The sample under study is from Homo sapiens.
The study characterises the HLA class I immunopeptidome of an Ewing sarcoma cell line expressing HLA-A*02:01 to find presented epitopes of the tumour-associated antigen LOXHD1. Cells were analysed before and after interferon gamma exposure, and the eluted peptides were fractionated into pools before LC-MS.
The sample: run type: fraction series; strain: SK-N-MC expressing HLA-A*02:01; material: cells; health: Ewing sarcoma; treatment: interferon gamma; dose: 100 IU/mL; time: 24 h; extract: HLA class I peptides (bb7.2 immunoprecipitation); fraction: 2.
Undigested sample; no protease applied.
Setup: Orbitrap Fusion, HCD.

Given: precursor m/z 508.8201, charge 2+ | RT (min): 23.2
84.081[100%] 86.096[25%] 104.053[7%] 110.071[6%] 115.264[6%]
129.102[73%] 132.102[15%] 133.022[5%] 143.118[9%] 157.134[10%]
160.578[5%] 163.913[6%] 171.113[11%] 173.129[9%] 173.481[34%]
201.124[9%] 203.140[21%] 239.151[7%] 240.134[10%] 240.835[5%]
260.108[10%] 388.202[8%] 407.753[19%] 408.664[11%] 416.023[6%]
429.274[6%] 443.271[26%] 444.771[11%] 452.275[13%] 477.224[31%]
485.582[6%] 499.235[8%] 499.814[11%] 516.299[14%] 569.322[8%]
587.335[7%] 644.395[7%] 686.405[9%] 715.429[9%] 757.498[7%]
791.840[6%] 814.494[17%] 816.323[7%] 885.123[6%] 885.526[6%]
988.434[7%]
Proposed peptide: KMQKKAVAI
Confidence: 99%
Formula: C45H85N13O11S | Theoretical neutral mass: 1015.6212 Da | Precursor mass error: +4.3 ppm | Explained intensity: 46% | Bonds covered: 8 of 8 | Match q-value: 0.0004 | Residues whose order the peaks leave open: none
Peak identities: 84.081 -> Imm-K-NH3; 86.096 -> Imm-L/I; 104.053 -> Imm-M; 132.102 -> y1; 203.140 -> y2; 388.202 -> b3; 407.753 -> b7++; 443.271 -> b8++; 444.771 -> y8++; 499.814 -> prec-H2O++; 516.299 -> b4; 644.395 -> b5; 715.429 -> b6; 757.498 -> y7; 814.494 -> b7